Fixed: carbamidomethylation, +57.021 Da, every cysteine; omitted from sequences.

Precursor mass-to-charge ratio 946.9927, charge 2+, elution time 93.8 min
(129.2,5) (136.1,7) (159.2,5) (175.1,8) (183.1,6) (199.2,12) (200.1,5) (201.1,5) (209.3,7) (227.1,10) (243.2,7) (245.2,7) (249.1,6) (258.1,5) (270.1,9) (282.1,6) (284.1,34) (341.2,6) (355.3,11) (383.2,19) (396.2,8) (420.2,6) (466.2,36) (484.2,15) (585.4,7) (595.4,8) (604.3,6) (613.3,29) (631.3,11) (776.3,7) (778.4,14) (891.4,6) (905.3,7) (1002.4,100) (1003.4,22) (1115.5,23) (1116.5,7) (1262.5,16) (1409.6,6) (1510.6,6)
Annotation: 175.1 y1, 420.2 y4, 604.3 y6, 776.3 y8, 905.3 y9, 1002.4 y10, 1115.5 y11, 1262.5 y12, 1409.6 y13, 1510.6 y14, 227.1 b2, 284.1 b3, 383.2 b4, 484.2 b5, 631.3 b6, 778.4 b7, 891.4 b8, 245.2 y2-17, 466.2 b5-18, 613.3 b6-18, 199.2 a2, 355.3 a4, 1003.4 y10 13C, 1116.5 y11 13C
Call: [Acetyl]-ALGVTFFLPEGDAISASR
Posterior probability: 0.90
Modified residues: acetylation on the N-terminus | Elemental formula: C86H133N21O27 | Error: +1.5 ppm | Explained intensity: 81% | Bond coverage: 12 of 17 | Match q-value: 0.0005 | Measured neutral mass: 1891.971 Da

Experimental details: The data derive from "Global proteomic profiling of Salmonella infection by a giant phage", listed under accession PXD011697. Sample origin: Salmonella phage SPN3US. The sample: material: cells; medium: M9CA medium with glucose. Digestion enzyme: trypsin. The instrument was Orbitrap Fusion Lumos. Fragment m/z values are accurate only to about 0.5.